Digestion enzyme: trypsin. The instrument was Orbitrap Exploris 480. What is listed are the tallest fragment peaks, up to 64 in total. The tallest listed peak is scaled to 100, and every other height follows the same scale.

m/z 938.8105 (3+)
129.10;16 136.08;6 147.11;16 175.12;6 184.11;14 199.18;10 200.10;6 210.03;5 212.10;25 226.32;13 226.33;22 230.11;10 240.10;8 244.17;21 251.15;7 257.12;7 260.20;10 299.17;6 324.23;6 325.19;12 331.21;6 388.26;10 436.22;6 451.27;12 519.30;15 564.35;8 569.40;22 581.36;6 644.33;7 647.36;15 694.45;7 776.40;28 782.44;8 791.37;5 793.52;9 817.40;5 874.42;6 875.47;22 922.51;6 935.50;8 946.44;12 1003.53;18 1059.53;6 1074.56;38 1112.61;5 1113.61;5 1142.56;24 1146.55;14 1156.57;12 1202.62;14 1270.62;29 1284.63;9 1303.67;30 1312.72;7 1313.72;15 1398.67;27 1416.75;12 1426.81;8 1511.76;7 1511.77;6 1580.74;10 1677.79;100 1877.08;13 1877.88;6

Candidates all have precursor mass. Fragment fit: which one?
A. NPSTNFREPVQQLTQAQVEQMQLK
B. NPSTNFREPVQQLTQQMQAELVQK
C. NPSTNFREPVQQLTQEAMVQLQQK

(A)

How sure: confident
Labelled peaks: y9+ = 1074.56 | y11+ = 1303.67 | b11+ = 1270.62 | y6+ = 776.40 | b12+ = 1398.67 | b2+ = 212.10 | b10+ = 1142.56 | y7+ = 875.47 | y8+ = 1003.53 | y1-H2O+ = 129.10 | y1+ = 147.11 | y5+ = 647.36 | y4+ = 519.30 | y10+ = 1202.62 | a2+ = 184.11 | b8+ = 946.44 | internal PVQ = 325.19 | y12+ = 1416.75 | y2+ = 260.20 | internal TQ = 230.11 | y3+ = 388.26 | internal QQ = 257.12 | b13+ = 1511.76 | internal QA = 200.10 | internal AQV = 299.17 | b7+ = 817.40
Further peaks fit a co-eluting peptide: LSPPYSSPQEFAQDVGR (2+, m/z 939.45): y1+ = 175.12 | y3+ = 331.21 | y10+ = 1146.55 | y14+ = 1580.74 | y15+ = 1677.79